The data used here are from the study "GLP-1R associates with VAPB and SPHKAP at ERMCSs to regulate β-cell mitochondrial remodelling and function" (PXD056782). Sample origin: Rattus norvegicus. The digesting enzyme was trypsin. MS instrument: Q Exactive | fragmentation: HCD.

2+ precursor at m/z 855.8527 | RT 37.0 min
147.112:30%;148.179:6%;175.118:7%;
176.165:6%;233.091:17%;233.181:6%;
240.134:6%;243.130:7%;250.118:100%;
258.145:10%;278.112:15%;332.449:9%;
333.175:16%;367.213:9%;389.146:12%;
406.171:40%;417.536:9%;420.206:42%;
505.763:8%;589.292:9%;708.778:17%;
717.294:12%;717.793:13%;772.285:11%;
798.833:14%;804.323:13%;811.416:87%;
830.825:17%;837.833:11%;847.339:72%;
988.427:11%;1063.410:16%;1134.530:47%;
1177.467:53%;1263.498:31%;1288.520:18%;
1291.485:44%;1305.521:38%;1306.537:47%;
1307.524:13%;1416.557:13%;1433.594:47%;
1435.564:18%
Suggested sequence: NYQQNYQNSESGEK with a sodium ion in place of a proton (+21.982 Da) (unlocalised) 90%
Measured neutral mass: 1709.691 Da
Fragment ions: 147.11 = y1, 250.12 = a2, 258.15 = y2-H2O, 278.11 = b2, 333.18 = y3, 389.15 = b3-NH3, 406.17 = b3, 420.21 = y4, 708.78 = y12-NH3^2+, 717.29 = y12^2+, 717.79 = y12^2+ isotope, 798.83 = y13^2+, 847.34 = precursor-NH3^2+, 1063.41 = y9, 1177.47 = y10, 1263.50 = a10, 1291.49 = b10, 1305.52 = y11, 1416.56 = y12-NH3, 1433.59 = y12